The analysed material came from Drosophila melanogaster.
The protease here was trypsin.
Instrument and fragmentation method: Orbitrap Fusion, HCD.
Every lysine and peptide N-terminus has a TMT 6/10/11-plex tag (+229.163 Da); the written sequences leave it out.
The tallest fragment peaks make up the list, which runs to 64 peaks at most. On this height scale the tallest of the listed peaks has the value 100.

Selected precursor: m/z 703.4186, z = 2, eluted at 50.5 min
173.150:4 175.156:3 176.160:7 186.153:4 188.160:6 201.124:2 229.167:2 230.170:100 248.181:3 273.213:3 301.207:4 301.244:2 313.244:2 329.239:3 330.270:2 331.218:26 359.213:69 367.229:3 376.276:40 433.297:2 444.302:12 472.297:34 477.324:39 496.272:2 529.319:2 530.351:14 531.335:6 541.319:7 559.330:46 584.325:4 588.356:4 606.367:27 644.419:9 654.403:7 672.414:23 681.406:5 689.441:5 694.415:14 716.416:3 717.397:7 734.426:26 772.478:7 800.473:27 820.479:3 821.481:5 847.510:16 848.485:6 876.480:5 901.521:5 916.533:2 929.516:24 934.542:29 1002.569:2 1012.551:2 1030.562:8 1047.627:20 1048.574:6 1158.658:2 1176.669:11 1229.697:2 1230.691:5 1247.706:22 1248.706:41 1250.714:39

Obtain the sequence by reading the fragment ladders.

The precursor has m/z 703.4186 and charge 2+, which gives a neutral mass of 1404.823 Da.

y ions read from the C-terminal end; the starting point is water plus a proton (19.018):
y1 376.276: +357.258 = K(+229.16)
y2 477.324: +101.048 = T
y3 606.367: +129.043 = E
y4 734.426: +128.059 = Q
y5 847.510: +113.084 = L/I
y6 934.542: +87.032 = S
y7 1047.627: +113.085 = L/I
Going from the last y ion to the whole peptide (MH+): 358.20 = E with the terminal +229.16

b series, read from the N-terminus, starting from a proton (1.007):
b1 359.213: +358.206 = E with the terminal +229.16
b2 472.297: +113.084 = L/I
b3 559.330: +87.033 = S
b4 672.414: +113.084 = L/I
b5 800.473: +128.059 = Q
b6 929.516: +129.043 = E
b7 1030.562: +101.046 = T
The gap from the last b ion to the whole peptide (MH+, less water) is 357.26, which corresponds to K(+229.16)

The matching sequence is ELSLQETK, which has a calculated mass of 1404.823 Da. The mass differences alone cannot distinguish L from I.

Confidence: firm, 99%
Labelled peaks: internal LS (201.124), intact tag (230.170), a1 (331.218), b1 (359.213), y1 (376.276), a2 (444.302), b2 (472.297), y2 (477.324), a3 (531.335), b3-H2O (541.319), b3 (559.330), y3-H2O (588.356), y3 (606.367), a4 (644.419), b4-H2O (654.403), b4 (672.414), precursor-H2O²⁺ (694.415), y4-H2O (716.416), y4-NH3 (717.397), y4 (734.426), a5 (772.478), b5 (800.473), y5 (847.510), a6 (901.521), y6-H2O (916.533), b6 (929.516), y6 (934.542), a7 (1002.569), b7-H2O (1012.551), b7 (1030.562), y7 (1047.627)